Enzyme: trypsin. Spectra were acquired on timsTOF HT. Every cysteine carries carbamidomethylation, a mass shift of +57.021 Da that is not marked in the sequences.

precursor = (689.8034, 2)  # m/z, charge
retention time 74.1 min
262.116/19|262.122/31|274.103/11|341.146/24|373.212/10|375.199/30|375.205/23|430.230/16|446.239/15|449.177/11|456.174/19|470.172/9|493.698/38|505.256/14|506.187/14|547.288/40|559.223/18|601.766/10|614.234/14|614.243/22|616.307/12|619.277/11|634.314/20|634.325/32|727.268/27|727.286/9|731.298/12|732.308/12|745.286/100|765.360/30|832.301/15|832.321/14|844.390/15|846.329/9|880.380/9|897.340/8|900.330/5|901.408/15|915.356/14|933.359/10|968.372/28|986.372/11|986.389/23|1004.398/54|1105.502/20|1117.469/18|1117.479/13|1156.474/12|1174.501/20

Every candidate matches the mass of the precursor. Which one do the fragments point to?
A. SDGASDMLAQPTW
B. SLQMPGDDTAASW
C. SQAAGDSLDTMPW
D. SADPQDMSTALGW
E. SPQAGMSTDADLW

D; SADPQDMSTALGW.

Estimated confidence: secure, 99%
Peak labels: {"745.286": "b(7)+", "1004.398": "b(10)+", "547.288": "y(5)+", "634.325": "y(6)+", "765.360": "y(7)+", "727.268": "b(7)-H2O+", "341.146": "internal DPQ", "375.205": "y(3)+", "986.389": "b(10)-H2O+", "614.243": "b(6)+", "1105.502": "y(10)+", "1174.501": "b(12)+", "456.174": "internal DPQD", "262.116": "y(2)+", "446.239": "y(4)+", "915.356": "b(9)-H2O+", "832.321": "b(8)+", "1117.479": "b(11)+", "1156.474": "b(12)-H2O+", "616.307": "y(6)-H2O+", "274.103": "b(3)+", "933.359": "b(9)+", "880.380": "y(8)+"}